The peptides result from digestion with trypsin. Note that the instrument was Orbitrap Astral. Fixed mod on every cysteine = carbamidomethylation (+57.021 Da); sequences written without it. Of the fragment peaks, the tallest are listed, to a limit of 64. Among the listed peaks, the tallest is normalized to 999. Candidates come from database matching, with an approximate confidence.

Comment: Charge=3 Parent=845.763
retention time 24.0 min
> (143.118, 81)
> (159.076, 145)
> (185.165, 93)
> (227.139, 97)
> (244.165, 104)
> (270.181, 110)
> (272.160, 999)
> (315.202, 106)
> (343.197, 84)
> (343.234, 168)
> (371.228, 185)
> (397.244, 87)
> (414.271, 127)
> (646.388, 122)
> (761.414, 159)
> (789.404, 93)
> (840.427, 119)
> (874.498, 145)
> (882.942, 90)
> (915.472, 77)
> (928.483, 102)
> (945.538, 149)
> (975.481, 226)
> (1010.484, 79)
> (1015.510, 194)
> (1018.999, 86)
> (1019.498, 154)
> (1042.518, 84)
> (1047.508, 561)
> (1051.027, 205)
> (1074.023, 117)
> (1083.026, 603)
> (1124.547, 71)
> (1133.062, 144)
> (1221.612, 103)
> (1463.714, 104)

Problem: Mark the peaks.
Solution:
b2	159.076
a3	244.165
GLV internal	270.181
b3	272.160
a4	343.234
b4	371.228
y5	646.388
y6	761.414
b11-H2O	840.427
y7	874.498
y15++	882.942
y8	945.538
y18++	975.481
y19-NH3++	1010.484
y20-CH4SO++	1015.510
y19++	1018.999
y19++ isotope	1019.498
y20++	1047.508
y21-CH4SO++	1051.027
y21-H2O++	1074.023
y21++	1083.026
y10	1221.612
y12	1463.714

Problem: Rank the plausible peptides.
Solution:
#1 TGLVAGSGGASTLNQM(+15.99)EALDTLREK (confident, 99%)

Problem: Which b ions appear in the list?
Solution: b2, b3 and b4.

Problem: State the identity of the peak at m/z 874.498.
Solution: m/z 874.498 is labelled y7, which refers to the last 7 residues (LDTLREK), charge 1+.

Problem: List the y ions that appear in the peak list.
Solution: y5, y6, y7, y8, y10, y12, y15, y18, y19, y20 and y21.